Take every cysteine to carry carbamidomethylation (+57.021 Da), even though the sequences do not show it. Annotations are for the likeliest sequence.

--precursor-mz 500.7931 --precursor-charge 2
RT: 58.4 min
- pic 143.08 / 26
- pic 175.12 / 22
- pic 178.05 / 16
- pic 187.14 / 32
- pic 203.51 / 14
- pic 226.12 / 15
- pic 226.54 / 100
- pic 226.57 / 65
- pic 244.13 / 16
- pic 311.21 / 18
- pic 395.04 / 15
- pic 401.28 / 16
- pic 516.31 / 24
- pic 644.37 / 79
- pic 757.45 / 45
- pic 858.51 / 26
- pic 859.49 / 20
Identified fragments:
- 175.12: y1 +R
- 401.28: y3 +II
- 516.31: y4 +D
- 644.37: y5 +Q
- 757.45: y6 +L
- 143.08: b2 +AA
- 244.13: b3 +T
- 226.12: b3-H2O
Proposed sequence: AATLQDIIR [99%]
Molecular formula: C43H77N13O14; Mass error: +0.4 ppm; Share of listed intensity explained: 44%; Source protein: Glycogen phosphorylase, muscle form (PYGM, P00489); Position in protein: 302-310; Species: Oryctolagus cuniculus; Precursor neutral mass: 999.572 Da

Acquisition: Species sampled: Fervidobacterium changbaicum. Sample details: strain: CBS-1; genome: CP026721. Protein cleavage by trypsin. MS used: Orbitrap Exploris 480.